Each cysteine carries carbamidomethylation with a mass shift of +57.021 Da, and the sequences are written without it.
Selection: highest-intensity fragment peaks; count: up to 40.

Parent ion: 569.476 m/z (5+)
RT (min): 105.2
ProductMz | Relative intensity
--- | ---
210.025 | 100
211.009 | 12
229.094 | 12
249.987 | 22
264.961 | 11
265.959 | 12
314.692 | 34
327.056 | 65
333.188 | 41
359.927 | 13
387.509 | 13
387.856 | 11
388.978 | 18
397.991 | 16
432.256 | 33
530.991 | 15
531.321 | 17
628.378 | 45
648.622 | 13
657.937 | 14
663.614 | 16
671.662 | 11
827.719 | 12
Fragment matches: 333.188 [y3]; 432.256 [y4]; 531.321 [y5]; 628.378 [y6]; 314.692 [y6++]; 229.094 [b2]
What it could be:
1. NNWQDFSGRKEFDEDHPLPVVASR (confidence 60%)
2. anything else (confidence 40%)

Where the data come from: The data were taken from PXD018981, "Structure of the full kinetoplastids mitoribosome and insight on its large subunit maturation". Species listed for the study: Leishmania tarentolae and Trypanosoma cruzi cruzi. The protease used was trypsin. Which instrument? Q Exactive.